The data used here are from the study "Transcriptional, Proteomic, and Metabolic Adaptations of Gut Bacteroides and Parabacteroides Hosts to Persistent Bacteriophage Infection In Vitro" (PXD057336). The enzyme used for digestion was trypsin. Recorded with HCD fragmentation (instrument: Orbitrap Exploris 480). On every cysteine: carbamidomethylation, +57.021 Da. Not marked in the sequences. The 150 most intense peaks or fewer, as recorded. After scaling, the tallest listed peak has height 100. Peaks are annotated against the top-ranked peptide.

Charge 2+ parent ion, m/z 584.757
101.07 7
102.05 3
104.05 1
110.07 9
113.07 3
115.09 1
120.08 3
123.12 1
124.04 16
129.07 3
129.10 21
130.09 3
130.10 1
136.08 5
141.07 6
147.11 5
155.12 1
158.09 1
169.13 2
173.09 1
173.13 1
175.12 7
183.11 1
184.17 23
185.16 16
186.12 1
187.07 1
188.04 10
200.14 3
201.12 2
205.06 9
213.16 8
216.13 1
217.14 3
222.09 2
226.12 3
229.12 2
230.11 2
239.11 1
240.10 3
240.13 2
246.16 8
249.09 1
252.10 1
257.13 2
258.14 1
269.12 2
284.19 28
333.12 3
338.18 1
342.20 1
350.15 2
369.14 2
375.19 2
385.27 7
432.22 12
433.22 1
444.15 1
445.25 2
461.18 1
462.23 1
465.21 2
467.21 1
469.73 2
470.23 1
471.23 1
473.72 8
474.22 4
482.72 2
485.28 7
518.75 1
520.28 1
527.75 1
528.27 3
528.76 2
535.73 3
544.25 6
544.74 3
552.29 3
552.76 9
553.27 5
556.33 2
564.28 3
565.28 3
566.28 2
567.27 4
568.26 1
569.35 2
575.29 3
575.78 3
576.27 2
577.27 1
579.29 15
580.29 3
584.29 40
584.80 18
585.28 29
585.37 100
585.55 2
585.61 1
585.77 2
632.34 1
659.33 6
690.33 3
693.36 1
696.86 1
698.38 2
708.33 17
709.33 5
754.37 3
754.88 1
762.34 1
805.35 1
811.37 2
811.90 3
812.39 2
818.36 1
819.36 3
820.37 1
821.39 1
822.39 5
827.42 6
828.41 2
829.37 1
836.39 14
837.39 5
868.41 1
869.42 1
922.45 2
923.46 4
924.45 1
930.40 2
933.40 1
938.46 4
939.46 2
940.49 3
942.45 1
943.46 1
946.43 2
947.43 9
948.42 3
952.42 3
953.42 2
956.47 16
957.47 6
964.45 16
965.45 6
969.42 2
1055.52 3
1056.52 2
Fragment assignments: 175.12 (y1+ +R); 246.16 (y2+ +A); 375.19 (y3+ +E); 432.22 (y4+ +G); 579.29 (y5+ +F); 708.33 (y6+ +E); 836.39 (y7+ +Q); 964.45 (y8+ +Q); 482.72 (y8++); 205.06 (b2+ +GM(+15.99)); 333.12 (b3+ +Q); 461.18 (b4+ +Q); 158.09 (y1-NH3+); 819.36 (y7-NH3+); 946.43 (y8-H2O+); 947.43 (y8-NH3+); 473.72 (y8-H2O++); 141.07 (b2-CH4SO+); 269.12 (b3-CH4SO+); 444.15 (b4-NH3+); 930.40 (b9-CH4SO+); 552.76 (p-CH4SO++); 101.07 (Imm-Q); 102.05 (Imm-E); 104.05 (Imm-M); 120.08 (Imm-F); 433.22 (y4+ iso1); 474.22 (y8-H2O++ iso1); 580.29 (y5+ iso1); 709.33 (y6+ iso1); 820.37 (y7-NH3+ iso1); 837.39 (y7+ iso1); 948.42 (y8-NH3+ iso1); 965.45 (y8+ iso1)
Suggested sequence: GM(+15.99)QQEFGEAR
Reliability: 99%
Chemical formula: C47H73N15O18S
Monoisotopic mass: 1167.4979 Da
Bonds covered: 8 of 9
Stretches of unproven order: G1-M2